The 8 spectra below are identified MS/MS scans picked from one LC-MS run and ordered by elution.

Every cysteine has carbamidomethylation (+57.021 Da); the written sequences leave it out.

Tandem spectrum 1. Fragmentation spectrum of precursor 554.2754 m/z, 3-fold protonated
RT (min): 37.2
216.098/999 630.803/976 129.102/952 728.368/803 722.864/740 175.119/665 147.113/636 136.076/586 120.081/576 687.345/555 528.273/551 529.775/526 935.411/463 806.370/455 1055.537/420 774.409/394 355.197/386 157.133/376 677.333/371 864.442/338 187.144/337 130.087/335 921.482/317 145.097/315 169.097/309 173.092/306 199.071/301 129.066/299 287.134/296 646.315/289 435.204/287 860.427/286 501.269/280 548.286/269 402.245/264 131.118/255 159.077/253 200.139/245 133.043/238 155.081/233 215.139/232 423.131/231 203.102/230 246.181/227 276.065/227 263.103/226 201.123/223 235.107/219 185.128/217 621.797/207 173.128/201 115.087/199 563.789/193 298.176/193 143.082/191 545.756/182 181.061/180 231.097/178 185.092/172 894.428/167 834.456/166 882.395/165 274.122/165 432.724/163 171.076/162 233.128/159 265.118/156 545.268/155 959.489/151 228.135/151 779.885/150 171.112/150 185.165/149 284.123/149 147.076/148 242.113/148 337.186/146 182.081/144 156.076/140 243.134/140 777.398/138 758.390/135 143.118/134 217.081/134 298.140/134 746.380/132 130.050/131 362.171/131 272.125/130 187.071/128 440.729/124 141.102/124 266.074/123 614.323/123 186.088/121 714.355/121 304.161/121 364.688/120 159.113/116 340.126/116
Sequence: TNAISDHFKEDQVR isolated at M+1
Confidence: 99%
Modified residues: none; Bonds covered: 10 of 13; Measured neutral mass: 1659.804 Da (M+1 peak); Residues the ladder does not order: S5-D6, E10-D11, Q12-V13
Ion assignments: 175.119 is y1, 402.245 is y3, 646.315 is y5, 774.409 is y6, 921.482 is y7, 529.775 is y8^2, 630.803 is y10^2, 687.345 is y11^2, 722.864 is y12^2, 779.885 is y13^2, 216.098 is b2, 287.134 is b3, 621.797 is y10-H2O^2, 714.355 is y12-NH3^2, 199.071 is b2-NH3, 340.126 is internal-SDH, 120.081 is immonium F

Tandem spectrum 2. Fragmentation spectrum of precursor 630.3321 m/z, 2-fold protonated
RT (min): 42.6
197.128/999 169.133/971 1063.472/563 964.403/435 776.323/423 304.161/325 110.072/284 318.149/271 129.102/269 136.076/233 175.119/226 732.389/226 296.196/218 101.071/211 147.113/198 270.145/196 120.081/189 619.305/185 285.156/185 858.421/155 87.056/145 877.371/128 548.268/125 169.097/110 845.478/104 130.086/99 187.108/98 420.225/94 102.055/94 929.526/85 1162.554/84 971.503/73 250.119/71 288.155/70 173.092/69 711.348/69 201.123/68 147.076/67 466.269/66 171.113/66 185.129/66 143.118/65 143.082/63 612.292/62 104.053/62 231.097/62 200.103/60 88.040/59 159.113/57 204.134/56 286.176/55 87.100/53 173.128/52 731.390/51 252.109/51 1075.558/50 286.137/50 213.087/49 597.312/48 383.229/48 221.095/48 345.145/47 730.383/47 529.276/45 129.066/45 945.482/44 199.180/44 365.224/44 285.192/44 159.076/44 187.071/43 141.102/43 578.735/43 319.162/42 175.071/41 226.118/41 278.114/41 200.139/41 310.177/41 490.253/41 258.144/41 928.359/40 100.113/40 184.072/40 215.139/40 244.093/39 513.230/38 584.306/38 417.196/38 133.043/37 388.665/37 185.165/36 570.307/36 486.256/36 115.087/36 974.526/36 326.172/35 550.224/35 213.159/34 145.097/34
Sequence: SSIIFNHVGER isolated at M+1
Confidence: 85%
Modified residues: none; Bonds covered: 7 of 10; Measured neutral mass: 1258.650 Da (M+1 peak); Residues the ladder does not order: H7-G9
Ion assignments: 175.119 is y1, 304.161 is y2, 597.312 is y5, 711.348 is y6, 858.421 is y7, 971.503 is y8, 486.256 is y8^2, 175.071 is b2, 288.155 is b3, 270.145 is b3-H2O, 383.229 is b4-H2O, 147.076 is a2, 87.056 is immonium N, 102.055 is immonium E, 110.072 is immonium H, 120.081 is immonium F

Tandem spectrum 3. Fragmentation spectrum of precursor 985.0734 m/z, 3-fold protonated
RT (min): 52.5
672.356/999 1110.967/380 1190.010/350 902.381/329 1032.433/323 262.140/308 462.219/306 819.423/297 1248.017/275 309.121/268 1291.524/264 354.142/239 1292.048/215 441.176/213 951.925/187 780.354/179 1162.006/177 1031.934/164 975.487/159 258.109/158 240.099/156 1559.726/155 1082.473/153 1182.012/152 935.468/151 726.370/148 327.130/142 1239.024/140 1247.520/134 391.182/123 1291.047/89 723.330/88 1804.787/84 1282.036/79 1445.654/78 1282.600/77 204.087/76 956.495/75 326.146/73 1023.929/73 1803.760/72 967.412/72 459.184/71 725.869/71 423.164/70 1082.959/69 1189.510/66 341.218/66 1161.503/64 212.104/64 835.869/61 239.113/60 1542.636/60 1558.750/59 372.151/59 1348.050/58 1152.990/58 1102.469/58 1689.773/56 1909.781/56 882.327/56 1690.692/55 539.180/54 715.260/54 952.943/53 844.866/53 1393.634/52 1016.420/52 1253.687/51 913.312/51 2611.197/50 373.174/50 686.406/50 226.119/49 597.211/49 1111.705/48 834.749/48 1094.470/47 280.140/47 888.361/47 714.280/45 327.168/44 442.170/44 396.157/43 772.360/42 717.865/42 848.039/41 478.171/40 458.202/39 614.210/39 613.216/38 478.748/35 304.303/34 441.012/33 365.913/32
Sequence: EGANSDGTGTCVDENGCGNTHFPIAEDK isolated at M+1
Confidence: 99%
Modified residues: only the fixed ones; Bonds covered: 19 of 27; Measured neutral mass: 2952.198 Da (M+1 peak); Residues the ladder does not order: E1-A3, G16-T20, P23-I24, D27-K28
Ion assignments: 262.140 is y2, 391.182 is y3, 462.219 is y4, 672.356 is y6, 819.423 is y7, 956.495 is y8, 478.748 is y8^2, 1445.654 is y13, 723.330 is y13^2, 780.354 is y14^2, 844.866 is y15^2, 1803.760 is y16, 902.381 is y16^2, 951.925 is y17^2, 1031.934 is y18^2, 1082.473 is y19^2, 1110.967 is y20^2, 1161.503 is y21^2, 1190.010 is y22^2, 1247.520 is y23^2, 1291.047 is y24^2, 1348.050 is y25^2, 258.109 is b3, 372.151 is b4, 459.184 is b5, 373.174 is y3-H2O, 835.869 is y15-H2O^2, 1102.469 is y20-NH3^2, 1152.990 is y21-NH3^2, 1282.036 is y24-H2O^2, 240.099 is b3-H2O, 354.142 is b4-H2O, 441.176 is b5-H2O, 613.216 is b7-H2O, 614.210 is b7-NH3, 714.280 is b8-H2O, 715.260 is b8-NH3, 239.113 is internal-TH, 1032.433 is y18^2+i, 1162.006 is y21^2+i, 1248.017 is y23^2+i

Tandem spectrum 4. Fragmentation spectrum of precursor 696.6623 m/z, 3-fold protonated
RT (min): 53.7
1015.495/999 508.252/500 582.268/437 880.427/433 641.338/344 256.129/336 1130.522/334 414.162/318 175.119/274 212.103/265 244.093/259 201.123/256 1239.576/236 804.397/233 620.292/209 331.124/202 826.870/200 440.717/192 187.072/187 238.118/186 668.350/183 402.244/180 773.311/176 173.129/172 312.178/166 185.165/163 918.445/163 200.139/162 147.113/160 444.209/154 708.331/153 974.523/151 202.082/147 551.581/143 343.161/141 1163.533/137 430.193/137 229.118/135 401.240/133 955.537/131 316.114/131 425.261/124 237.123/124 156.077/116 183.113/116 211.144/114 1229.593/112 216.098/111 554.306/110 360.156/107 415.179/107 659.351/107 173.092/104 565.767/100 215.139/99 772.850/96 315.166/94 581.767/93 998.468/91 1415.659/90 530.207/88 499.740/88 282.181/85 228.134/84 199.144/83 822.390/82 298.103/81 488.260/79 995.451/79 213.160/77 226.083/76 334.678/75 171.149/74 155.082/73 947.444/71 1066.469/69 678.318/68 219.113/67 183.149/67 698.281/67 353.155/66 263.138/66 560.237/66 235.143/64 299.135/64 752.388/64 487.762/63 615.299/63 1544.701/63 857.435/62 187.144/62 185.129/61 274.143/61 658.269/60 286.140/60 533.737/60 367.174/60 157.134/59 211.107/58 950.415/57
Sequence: ISNEVEGEVDPNYSEIHR isolated at M+1
Confidence: 99%
Modified residues: none; Bonds covered: 15 of 17; Measured neutral mass: 2086.965 Da (M+1 peak); Residues the ladder does not order: I1-S2, G7-E8
Ion assignments: 175.119 is y1, 312.178 is y2, 425.261 is y3, 554.306 is y4, 641.338 is y5, 804.397 is y6, 918.445 is y7, 1015.495 is y8, 508.252 is y8^2, 1130.522 is y9, 565.767 is y9^2, 1229.593 is y10, 615.299 is y10^2, 1415.659 is y12, 708.331 is y12^2, 1544.701 is y13, 772.850 is y13^2, 822.390 is y14^2, 201.123 is b2, 315.166 is b3, 444.209 is b4, 998.468 is y8-NH3, 499.740 is y8-NH3^2, 183.113 is b2-H2O, 173.129 is a2, 286.140 is internal-VEG, 298.103 is internal-EGE-H2O, 316.114 is internal-EGE, 331.124 is internal-SNE, 343.161 is internal-NEV, 415.179 is internal-EVEG, 430.193 is internal-SNEV

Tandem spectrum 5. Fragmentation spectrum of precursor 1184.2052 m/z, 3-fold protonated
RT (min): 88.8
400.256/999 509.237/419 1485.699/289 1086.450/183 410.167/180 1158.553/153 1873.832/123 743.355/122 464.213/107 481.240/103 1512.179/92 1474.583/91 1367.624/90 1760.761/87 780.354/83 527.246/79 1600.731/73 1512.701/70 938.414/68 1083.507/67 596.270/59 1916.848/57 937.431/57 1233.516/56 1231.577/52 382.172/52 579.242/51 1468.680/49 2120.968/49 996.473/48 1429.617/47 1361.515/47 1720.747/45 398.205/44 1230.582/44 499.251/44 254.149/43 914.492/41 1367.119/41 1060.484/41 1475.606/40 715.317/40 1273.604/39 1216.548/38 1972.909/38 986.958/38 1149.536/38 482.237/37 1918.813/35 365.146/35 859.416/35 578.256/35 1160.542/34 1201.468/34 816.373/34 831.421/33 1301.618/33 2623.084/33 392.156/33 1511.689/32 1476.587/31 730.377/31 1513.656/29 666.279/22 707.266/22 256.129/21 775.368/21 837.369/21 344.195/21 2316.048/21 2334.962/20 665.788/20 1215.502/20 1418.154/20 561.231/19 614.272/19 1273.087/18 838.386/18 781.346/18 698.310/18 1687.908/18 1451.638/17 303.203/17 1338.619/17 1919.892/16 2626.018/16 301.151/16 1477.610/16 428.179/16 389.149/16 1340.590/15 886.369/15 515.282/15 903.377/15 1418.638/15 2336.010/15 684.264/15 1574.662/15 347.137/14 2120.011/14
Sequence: EPSNVSTTGMNDPVFVLCDPSAFSHENTDPGVK isolated at M+2
Confidence: 99%
Modified residues: only the fixed ones; Bonds covered: 23 of 32; Measured neutral mass: 3549.594 Da (M+2 peak); Residues the ladder does not order: E1-N4, N11-D12, P13-V14, P20-S21, N27-T28, G31-K33
Ion assignments: 303.203 is y3, 400.256 is y4, 515.282 is y5, 730.377 is y7, 859.416 is y8, 996.473 is y9, 1083.507 is y10, 1230.582 is y11, 1301.618 is y12, 1485.699 is y14, 743.355 is y14^2, 1600.731 is y15, 1760.761 is y16, 1873.832 is y17, 937.431 is y17^2, 1972.909 is y18, 986.958 is y18^2, 1060.484 is y19^2, 1158.553 is y21^2, 1273.087 is y23^2, 1338.619 is y24^2, 1367.119 is y25^2, 1511.689 is y28^2, 428.179 is b4, 527.246 is b5, 614.272 is b6, 715.317 is b7, 816.373 is b8, 1233.516 is b12, 1429.617 is b14, 1468.680 is y14-NH3, 1149.536 is y21-H2O^2, 410.167 is b4-H2O, 509.237 is b5-H2O, 596.270 is b6-H2O, 698.310 is b7-NH3, 1215.502 is b12-H2O, 499.251 is a5, 254.149 is internal-PGV, 256.129 is internal-PSA, 301.151 is internal-SNV, 344.195 is internal-PVF, 389.149 is internal-LCD, 398.205 is internal-PSNV, 1231.577 is y11+i, 1367.624 is y25^2+i, 1512.179 is y28^2+i

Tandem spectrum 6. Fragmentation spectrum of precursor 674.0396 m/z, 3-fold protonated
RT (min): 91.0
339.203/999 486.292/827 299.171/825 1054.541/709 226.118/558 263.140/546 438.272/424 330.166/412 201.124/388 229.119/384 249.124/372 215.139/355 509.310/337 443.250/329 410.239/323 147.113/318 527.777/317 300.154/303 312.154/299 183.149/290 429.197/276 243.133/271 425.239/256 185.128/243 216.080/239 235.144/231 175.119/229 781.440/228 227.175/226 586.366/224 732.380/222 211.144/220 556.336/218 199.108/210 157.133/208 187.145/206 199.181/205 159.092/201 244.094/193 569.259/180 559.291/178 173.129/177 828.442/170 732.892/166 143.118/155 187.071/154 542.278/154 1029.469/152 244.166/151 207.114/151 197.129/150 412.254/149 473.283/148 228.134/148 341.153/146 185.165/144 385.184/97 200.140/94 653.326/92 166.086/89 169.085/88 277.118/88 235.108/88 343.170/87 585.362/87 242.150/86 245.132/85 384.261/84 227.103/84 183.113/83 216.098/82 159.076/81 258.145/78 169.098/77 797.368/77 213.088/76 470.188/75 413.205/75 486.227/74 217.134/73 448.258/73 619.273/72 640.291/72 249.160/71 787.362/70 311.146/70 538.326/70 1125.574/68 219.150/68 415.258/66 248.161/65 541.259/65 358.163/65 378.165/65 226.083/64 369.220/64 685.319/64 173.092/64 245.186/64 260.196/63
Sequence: LDTLIPQLAPENEVPLEK isolated at M+1
Confidence: 99%
Modified residues: none; Bonds covered: 11 of 17; Measured neutral mass: 2019.097 Da (M+1 peak); Residues the ladder does not order: L1-D2, P6-Q7, P10-E11, N12-E13, P15-E17
Ion assignments: 147.113 is y1, 486.292 is y4, 585.362 is y5, 828.442 is y7, 1054.541 is y9, 527.777 is y9^2, 1125.574 is y10, 732.380 is y13^2, 229.119 is b2, 330.166 is b3, 443.250 is b4, 556.336 is b5, 781.440 is b7, 258.145 is y2-H2O, 312.154 is b3-H2O, 425.239 is b4-H2O, 538.326 is b5-H2O, 201.124 is a2, 339.203 is internal-IPQ, 410.239 is internal-PQLA, 470.188 is internal-PENE, 569.259 is internal-PENEV, 586.366 is y5+i

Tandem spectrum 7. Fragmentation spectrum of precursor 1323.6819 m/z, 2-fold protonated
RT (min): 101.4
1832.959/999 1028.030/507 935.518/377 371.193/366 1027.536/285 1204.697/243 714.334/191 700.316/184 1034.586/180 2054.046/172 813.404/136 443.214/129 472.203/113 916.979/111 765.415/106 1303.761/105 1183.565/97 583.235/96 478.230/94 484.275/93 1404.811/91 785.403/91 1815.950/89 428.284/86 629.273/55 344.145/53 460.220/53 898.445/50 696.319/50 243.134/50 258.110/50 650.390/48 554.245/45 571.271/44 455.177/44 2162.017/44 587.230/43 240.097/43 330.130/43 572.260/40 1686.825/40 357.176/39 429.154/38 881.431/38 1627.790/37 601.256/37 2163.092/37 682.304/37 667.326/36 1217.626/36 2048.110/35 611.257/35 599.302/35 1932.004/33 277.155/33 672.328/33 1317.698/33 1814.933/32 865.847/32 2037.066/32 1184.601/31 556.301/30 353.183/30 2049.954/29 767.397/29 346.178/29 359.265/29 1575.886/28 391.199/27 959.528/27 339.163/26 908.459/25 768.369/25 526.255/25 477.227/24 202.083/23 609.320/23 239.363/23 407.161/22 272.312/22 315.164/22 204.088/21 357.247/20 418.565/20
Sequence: IEQIDDVPCGNTVGLVGIDQYLVK isolated at M+1
Confidence: 99%
Modified residues: only the fixed ones; Bonds covered: 15 of 23; Measured neutral mass: 2645.349 Da (M+1 peak); Residues the ladder does not order: I1-E2, P8-C9, G10-N11, G14-L15, G17-I18, Q20-Y21, L22-K24
Ion assignments: 359.265 is y3, 650.390 is y5, 765.415 is y6, 935.518 is y8, 1034.586 is y9, 1204.697 is y11, 1303.761 is y12, 1404.811 is y13, 1575.886 is y15, 1832.959 is y17, 916.979 is y17^2, 1932.004 is y18, 243.134 is b2, 371.193 is b3, 484.275 is b4, 599.302 is b5, 714.334 is b6, 813.404 is b7, 1814.933 is y17-H2O, 1815.950 is y17-NH3, 908.459 is y17-NH3^2, 353.183 is b3-H2O, 696.319 is b6-H2O, 785.403 is a7, 240.097 is internal-EQ-H2O, 258.110 is internal-EQ, 277.155 is internal-YL, 315.164 is internal-NTV, 330.130 is internal-DDV, 344.145 is internal-IDD, 357.176 is internal-QID, 429.154 is internal-PCGN, 443.214 is internal-IDDV, 472.203 is internal-QIDD, 629.273 is internal-PCGNTV

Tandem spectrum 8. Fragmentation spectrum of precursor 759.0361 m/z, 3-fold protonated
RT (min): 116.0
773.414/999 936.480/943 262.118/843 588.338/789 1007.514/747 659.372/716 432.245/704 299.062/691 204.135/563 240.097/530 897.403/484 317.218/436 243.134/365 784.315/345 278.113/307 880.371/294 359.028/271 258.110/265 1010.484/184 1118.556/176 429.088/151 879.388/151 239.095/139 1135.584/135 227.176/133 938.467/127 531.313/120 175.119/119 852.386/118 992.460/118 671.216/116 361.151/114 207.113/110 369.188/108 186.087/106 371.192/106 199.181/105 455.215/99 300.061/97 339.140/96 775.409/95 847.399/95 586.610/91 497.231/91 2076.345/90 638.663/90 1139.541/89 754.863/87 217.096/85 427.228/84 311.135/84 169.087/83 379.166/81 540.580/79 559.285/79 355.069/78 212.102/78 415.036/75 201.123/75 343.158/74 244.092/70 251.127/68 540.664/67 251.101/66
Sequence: FNYTEELLEQAYNAGVDLGK isolated at M+1
Confidence: 99%
Modified residues: none; Bonds covered: 14 of 19; Measured neutral mass: 2274.086 Da (M+1 peak); Residues the ladder does not order: F1-N2, Y3-E6, G19-K20
Ion assignments: 204.135 is y2, 317.218 is y3, 432.245 is y4, 531.313 is y5, 588.338 is y6, 659.372 is y7, 773.414 is y8, 936.480 is y9, 1007.514 is y10, 1135.584 is y11, 262.118 is b2, 784.315 is b6, 897.403 is b7, 1010.484 is b8, 1118.556 is y11-NH3, 559.285 is y11-H2O^2, 879.388 is b7-H2O, 880.371 is b7-NH3, 186.087 is internal-NA, 199.181 is internal-LL-CO, 227.176 is internal-LL, 240.097 is internal-EQ-H2O, 243.134 is internal-EL, 258.110 is internal-EQ, 278.113 is internal-NY, 343.158 is internal-AGVD, 371.192 is internal-LEQ

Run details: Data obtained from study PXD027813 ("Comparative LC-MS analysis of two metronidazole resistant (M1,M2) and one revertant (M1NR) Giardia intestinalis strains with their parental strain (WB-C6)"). Sampled organism(s): Giardia lamblia ATCC 50803. Proteomic comparison of two UV-mutagenesis-derived, in vitro selected metronidazole-resistant Giardia intestinalis lines (M1, M2) and a spontaneous sensitive revertant (M1NR) with their parental line WB-C6, to find changes underlying metronidazole resistance. Four replicates per line were grown without metronidazole; M1 was also grown with 20 µM metronidazole. The sample: material: trophozoite cells; medium: TYI-S-33; strain: WB-C6; genotype: parental, metronidazole sensitive. The digestion used trypsin. Measured on Q Exactive Plus (HCD).